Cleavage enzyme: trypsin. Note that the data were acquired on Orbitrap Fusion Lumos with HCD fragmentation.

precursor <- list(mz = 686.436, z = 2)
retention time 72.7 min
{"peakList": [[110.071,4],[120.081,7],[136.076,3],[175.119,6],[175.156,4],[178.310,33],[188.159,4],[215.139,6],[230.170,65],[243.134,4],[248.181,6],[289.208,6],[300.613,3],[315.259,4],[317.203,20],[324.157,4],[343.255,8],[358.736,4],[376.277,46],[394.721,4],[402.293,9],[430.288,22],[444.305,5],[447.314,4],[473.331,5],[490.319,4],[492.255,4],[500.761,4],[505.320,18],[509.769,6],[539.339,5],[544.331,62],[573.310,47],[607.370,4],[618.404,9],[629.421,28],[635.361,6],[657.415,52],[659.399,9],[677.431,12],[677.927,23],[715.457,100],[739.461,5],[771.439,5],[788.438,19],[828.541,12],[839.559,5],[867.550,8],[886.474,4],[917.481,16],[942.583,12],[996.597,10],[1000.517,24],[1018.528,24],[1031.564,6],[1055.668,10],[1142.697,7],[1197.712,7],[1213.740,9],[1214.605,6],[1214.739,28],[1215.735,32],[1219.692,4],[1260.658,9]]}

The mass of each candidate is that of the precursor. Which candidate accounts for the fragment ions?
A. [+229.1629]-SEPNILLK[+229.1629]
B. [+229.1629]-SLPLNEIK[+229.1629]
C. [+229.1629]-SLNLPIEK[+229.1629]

The answer is [+229.1629]-SLNLPIEK[+229.1629], option C. Matched b and y ions per candidate: 4 for A, 7 for B and 13 for C.

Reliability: confident
Identified fragments: 376.277: y1; 505.320: y2; 618.404: y3; 715.457: y4; 828.541: y5; 942.583: y6; 1055.668: y7; 317.203: b1; 430.288: b2; 544.331: b3; 657.415: b4; 867.550: b6; 996.597: b7; 289.208: a1; 402.293: a2; 629.421: a4; 839.559: a6; 677.431: p-H2O^2; 677.927: p-NH3^2; 215.139: int. IE-CO; 243.134: int. IE; 230.170: tag ion